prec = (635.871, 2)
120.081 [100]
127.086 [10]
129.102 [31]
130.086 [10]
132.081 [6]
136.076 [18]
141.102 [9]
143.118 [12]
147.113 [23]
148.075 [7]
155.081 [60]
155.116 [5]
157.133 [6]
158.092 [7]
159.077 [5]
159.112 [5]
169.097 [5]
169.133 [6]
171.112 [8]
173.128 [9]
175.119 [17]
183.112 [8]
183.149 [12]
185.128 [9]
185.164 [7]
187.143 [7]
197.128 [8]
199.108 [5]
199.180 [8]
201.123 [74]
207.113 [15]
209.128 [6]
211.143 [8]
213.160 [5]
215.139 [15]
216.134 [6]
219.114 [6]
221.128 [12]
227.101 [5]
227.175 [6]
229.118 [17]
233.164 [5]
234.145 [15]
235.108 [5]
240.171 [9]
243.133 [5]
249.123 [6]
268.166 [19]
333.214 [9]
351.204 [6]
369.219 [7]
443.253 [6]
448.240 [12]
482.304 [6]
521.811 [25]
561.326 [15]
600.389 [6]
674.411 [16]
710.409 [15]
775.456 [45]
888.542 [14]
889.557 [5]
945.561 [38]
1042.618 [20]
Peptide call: N(+0.98)IPGITLLN(+0.98)VSK (98%)
Matched intensity: 45%
Bonds covered: 10 of 11
Taxon: Homo sapiens
Fragment annotation: y1-H2O+ = 129.102, y1-NH3+ = 130.086, y1+ = 147.113, a2+ = 201.123, y2-H2O+ = 216.134, b2+ = 229.118, y2+ = 234.145, IPG internal = 268.166, y3+ = 333.214, TLLN(+0.98) internal = 443.253, y4+ = 448.240, y10++ = 521.811, y5+ = 561.326, y6+ = 674.411, b7+ = 710.409, y7+ = 775.456, y8+ = 888.542, y9+ = 945.561, y10+ = 1042.618

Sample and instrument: The sample comes from Homo sapiens. Sample details: strain: HEK293T; material: cells; genotype: USP13 overexpression; medium: DMEM with 10% fetal bovine serum; time: 48 h after transfection. Digested with trypsin. For these measurements the instrument was Q Exactive and fragmentation was done by HCD.